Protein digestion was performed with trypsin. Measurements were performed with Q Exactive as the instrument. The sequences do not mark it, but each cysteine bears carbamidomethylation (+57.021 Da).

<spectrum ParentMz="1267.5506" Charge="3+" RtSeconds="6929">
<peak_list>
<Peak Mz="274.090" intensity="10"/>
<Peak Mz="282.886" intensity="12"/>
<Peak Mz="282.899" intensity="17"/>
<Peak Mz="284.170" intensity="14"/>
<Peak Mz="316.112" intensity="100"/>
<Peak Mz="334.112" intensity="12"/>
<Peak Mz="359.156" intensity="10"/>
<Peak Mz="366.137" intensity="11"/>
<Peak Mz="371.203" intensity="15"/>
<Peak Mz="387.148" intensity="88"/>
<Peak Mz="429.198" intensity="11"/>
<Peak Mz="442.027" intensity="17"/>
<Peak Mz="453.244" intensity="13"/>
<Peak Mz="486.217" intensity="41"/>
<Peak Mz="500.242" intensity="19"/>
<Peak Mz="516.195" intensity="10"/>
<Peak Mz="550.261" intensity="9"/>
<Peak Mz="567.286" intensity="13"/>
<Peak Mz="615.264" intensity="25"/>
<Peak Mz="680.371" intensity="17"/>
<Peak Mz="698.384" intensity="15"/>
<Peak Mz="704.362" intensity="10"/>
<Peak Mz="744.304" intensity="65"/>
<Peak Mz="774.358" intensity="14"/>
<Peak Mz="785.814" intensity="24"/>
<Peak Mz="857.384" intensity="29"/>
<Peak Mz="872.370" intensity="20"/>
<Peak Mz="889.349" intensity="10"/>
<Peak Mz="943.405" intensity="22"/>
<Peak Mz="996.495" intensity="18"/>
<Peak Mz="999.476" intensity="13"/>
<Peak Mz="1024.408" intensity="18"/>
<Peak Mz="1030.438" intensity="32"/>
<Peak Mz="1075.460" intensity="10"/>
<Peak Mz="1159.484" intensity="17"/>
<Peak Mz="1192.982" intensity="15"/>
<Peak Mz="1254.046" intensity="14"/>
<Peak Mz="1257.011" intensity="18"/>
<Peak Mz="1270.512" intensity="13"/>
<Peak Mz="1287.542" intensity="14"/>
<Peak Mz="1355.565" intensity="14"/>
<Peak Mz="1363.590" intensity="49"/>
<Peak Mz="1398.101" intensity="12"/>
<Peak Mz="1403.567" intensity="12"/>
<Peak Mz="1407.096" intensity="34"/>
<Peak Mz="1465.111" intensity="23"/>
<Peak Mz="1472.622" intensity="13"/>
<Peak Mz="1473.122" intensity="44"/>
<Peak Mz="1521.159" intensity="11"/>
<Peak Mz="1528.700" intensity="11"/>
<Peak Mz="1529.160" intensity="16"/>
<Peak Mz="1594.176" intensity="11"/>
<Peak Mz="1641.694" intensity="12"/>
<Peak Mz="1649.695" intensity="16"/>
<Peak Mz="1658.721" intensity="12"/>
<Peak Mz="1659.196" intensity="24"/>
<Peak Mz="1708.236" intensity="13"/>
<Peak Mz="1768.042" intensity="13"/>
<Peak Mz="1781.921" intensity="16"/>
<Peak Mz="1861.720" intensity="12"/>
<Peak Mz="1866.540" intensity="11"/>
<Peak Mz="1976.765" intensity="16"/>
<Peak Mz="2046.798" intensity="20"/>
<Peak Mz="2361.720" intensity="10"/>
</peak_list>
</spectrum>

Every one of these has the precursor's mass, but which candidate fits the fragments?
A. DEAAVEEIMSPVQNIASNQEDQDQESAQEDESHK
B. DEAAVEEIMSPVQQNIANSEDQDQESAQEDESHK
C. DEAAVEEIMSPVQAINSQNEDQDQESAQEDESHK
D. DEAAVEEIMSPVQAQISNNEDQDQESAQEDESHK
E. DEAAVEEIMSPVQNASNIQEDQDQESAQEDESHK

The answer is B.

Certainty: very strong, 99%
Fragment matches:
mz,ion
316.11,b3
387.15,b4
744.30,b7
1363.59,y24^2
486.22,b5
1407.10,y25^2
1030.44,y9
857.38,b8
615.26,b6
943.41,y8
2046.80,y18
872.37,y7
500.24,y4
1257.01,y22-17^2
1159.48,y10
680.37,internal PVQQNI
1649.70,y29-17^2
1529.16,y27^2
371.20,y3
1192.98,y21-17^2
1287.54,y11
284.17,y2
453.24,internal PVQQ
1472.62,y26^2
1270.51,y11-17
567.29,internal PVQQN
1861.72,y16
1398.10,y25-18^2
429.20,internal AVEE
1075.46,b10
359.16,a4